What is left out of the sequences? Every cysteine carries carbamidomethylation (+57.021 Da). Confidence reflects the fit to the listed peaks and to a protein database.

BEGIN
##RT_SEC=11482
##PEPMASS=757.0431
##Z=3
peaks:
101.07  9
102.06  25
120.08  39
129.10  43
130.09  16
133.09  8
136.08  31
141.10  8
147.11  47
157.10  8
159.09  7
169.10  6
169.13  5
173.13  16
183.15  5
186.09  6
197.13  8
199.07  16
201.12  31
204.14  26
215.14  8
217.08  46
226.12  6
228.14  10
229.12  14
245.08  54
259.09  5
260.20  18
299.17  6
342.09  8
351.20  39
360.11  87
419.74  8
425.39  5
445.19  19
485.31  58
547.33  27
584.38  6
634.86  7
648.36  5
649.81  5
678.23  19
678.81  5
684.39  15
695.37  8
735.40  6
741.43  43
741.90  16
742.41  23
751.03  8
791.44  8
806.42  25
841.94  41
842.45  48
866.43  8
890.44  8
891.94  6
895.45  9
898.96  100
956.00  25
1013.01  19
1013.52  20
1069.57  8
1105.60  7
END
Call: N[+0.9840]EDLNAEDVYSRLTTPVFGK
Confidence: secure, 99%
Theoretical neutral mass: 2268.0910 Da
Explained intensity: 70%
Bond coverage: 13 of 19
Protein: Lanosterol 14-alpha demethylase (CYP51A1, Q16850)
Position in protein: 128-147
Taxon: Homo sapiens
Neutral mass: 2268.107 Da
Order taken from the database: N1-E2, Y10-T14, P16-V17
What each peak is:
- Imm-E, 102.06
- Imm-F, 120.08
- y(1)-H2O, 129.10
- y(1)-NH3, 130.09
- Imm-Y, 136.08
- y(1), 147.11
- internal-PV-CO, 169.13
- internal-NA, 186.09
- internal-PV, 197.13
- internal-DL-CO, 201.12
- y(2), 204.14
- internal-LT, 215.14
- a(2), 217.08
- internal-LN, 228.14
- internal-DL, 229.12
- b(2), 245.08
- internal-LNA, 299.17
- b(3)-H2O, 342.09
- y(3), 351.20
- b(3), 360.11
- y(5), 547.33
- y(11)^2, 634.86
- y(6), 648.36
- y(12)^2, 684.39
- y(13)^2, 741.90
- y(13)^2+i, 742.41
- parent-H2O^3, 751.03
- y(14)^2, 806.42
- y(15)^2, 841.94
- y(15)^2+i, 842.45
- y(16)-NH3^2, 890.44
- y(16)^2, 898.96
- y(18)^2, 1013.01

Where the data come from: Sampled organism(s): Homo sapiens. The digest was prepared with trypsin. The spectra were recorded with HCD fragmentation.